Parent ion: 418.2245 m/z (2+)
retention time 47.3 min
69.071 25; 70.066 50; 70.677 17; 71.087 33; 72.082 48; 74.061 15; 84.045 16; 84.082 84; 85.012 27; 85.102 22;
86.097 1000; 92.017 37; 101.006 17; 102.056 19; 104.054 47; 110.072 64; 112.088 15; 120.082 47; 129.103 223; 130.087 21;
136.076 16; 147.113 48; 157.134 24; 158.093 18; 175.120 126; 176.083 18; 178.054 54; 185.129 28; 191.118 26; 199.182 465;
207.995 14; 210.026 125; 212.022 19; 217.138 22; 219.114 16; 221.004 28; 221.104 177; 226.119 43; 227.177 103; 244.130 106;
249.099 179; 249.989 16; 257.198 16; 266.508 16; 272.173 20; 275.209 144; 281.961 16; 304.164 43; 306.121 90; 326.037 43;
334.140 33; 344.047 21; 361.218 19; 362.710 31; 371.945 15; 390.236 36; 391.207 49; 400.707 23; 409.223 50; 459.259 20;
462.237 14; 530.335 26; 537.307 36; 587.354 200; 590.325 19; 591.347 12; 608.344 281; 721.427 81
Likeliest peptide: [Gln->pyro-Glu]-QHGLLER (prob. 0.98)
Chemical formula: C36H58N12O11 | Precursor error: -0.4 ppm | Intensity explained: 42% | Bonds covered: 5 of 6 | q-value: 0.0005
Explained peaks: 86.097 = L/I immonium, 587.354 = y(5), 249.099 = b(2), 221.104 = a(2), 175.120 = y(1), 306.121 = b(3), 110.072 = H immonium, 409.223 = prec-H2O++, 304.164 = y(2), 362.710 = y(6)++, 530.335 = y(4), 102.056 = E immonium, 158.093 = y(1)-NH3, 84.045 = a(1), 112.088 = R-NH3 immonium
Likely also present: IIAFDKK [z=2] - 147.113 = y(1), 227.177 = b(2), 275.209 = y(2), 390.236 = y(3), 537.307 = y(4), 608.344 = y(5), 721.427 = y(6)

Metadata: Proteolytic enzyme: trypsin. Which instrument? Q Exactive.